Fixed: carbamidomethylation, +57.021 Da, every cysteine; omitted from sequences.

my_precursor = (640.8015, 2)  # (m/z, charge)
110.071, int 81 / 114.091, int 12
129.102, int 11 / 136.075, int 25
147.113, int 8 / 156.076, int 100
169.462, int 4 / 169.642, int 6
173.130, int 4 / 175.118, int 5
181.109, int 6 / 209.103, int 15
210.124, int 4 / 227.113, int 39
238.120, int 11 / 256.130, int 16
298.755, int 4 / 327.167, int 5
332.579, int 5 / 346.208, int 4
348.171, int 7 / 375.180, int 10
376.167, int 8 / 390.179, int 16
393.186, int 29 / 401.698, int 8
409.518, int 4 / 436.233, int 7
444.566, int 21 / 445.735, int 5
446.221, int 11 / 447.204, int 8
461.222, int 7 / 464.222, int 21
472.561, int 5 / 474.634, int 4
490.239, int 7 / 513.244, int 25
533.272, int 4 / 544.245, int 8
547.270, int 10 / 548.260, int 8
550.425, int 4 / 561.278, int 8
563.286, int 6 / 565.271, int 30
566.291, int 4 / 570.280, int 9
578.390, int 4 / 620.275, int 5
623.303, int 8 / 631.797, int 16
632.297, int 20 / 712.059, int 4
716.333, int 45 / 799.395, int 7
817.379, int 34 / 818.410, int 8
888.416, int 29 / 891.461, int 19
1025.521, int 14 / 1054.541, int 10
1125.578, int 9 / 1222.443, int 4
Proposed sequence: (+42.01)-VNHATPSAAYAH
Reliability: very strong, 99%
Also possible: none close
Mods: acetylation on the N-terminus
Share of listed intensity explained: 67%
Source protein: Alkaline phosphatase, tissue-nonspecific isozyme (ALPL, P05186)
Protein positions: 169-180
Measured neutral mass: 1279.588 Da
Stretches of unproven order: V1-N2, P6-S7
Assignments:
imm. H	110.071
a1	114.091
imm. Y	136.075
y1	156.076
y2-H2O	209.103
y2	227.113
b2-H2O	238.120
b2	256.130
int(PSAA)	327.167
b7++	375.180
y3	390.179
b3	393.186
b8-H2O++	401.698
b9++	446.221
b4	464.222
y10++	513.244
b5	565.271
precursor-H2O++	631.797
precursor-H2O++ 13C	632.297
y7	716.333
y8	817.379
y9	888.416

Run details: The sample was obtained from Homo sapiens. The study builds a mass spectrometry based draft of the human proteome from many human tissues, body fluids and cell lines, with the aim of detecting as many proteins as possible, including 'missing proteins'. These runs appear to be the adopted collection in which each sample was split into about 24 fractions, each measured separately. Tandem mass spectra were obtained by HCD.